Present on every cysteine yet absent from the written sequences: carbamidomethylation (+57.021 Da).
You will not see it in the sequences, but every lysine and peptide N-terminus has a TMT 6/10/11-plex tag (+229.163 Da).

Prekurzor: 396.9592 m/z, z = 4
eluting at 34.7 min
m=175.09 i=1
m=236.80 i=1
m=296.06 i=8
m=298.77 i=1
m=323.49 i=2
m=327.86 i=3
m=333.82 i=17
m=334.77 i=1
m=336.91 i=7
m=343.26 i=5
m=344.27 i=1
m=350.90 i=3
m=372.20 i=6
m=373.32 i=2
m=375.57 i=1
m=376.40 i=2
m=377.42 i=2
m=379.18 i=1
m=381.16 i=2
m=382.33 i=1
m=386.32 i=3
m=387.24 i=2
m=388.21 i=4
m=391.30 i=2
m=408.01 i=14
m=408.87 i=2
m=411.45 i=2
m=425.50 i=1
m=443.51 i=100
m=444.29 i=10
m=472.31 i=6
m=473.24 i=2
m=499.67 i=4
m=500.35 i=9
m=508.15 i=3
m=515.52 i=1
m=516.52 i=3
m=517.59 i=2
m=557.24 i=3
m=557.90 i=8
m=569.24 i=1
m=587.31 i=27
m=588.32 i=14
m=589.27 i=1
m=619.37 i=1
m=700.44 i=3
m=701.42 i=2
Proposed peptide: LEDIAM[Oxidation]AHHFR
Reliability: very high, 99%
Close rivals: -
Theoretical neutral mass: 1583.8081 Da
Bonds covered: 5 of 10
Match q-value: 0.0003
Source protein: Protein CBFA2T3 (CBFA2T3, O75081)
Position in protein: 344-354
Precursor neutral mass: 1583.808 Da
Order taken from the database: M6-R11
What each peak is:
296.06,y7 3+
333.82,y8 3+
343.26,b1
386.32,b5 2+
408.01,y6 2+
443.51,y7 2+
472.31,b2
473.24,b2 isotope
499.67,y8 2+
557.24,y9 2+
587.31,b3
700.44,b4

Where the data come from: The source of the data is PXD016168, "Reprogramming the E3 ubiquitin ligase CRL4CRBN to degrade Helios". The sample was taken from Homo sapiens. Conditions of this sample: run type: fraction series; strain: Jurkat; material: cells; health: T-cell acute lymphoblastic leukemia cell line; time: 4 hours; tmt channels: vehicle (DMSO) x3, ALV1 1 µM, ALV2 1 µM; fraction: 3. Proteins were digested with trypsin. MS/MS on Orbitrap Fusion Lumos, fragmentation by CID. Fragment masses are of low resolution, good to about 0.5 m/z.